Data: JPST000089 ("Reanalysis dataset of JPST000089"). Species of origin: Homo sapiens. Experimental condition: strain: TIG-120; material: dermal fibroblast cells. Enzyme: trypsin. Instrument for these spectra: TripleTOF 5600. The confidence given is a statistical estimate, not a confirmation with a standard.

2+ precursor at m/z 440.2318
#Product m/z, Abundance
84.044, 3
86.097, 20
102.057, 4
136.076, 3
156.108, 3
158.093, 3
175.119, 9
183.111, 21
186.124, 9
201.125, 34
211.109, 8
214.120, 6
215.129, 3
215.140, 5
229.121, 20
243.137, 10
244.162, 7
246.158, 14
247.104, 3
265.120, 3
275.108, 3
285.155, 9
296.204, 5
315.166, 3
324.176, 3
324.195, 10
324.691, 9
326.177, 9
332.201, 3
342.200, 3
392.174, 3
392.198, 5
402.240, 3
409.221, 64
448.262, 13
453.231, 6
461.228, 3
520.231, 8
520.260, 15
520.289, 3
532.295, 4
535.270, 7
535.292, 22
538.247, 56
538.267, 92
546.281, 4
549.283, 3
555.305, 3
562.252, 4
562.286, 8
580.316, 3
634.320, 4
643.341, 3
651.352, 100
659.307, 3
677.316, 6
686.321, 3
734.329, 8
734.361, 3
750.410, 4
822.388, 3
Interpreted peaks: 175.12 = y1; 246.16 = y2; 409.22 = y3; 538.27 = y4; 651.35 = y5; 326.18 = y5++; 750.41 = y6; 229.12 = b2; 342.20 = b3; 634.32 = b5; 158.09 = y1-NH3; 392.20 = y3-NH3; 520.26 = y4-H2O; 211.11 = b2-H2O; 324.20 = b3-H2O; 453.23 = b4-H2O; 102.06 = a1; 201.13 = a2; 215.14 = internal IE-CO; 243.14 = internal IE; 84.04 = E-H2O immonium; 86.10 = L/I immonium; 136.08 = Y immonium
Likeliest peptide: EVIEYAR (firm, 99%)
Modifications: none
Chemical formula: C39H62N10O13
Error: -0.8 ppm
Matched intensity: 63%
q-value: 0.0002
Species: Homo sapiens
Neutral mass: 878.449 Da
Residues the ladder does not order: none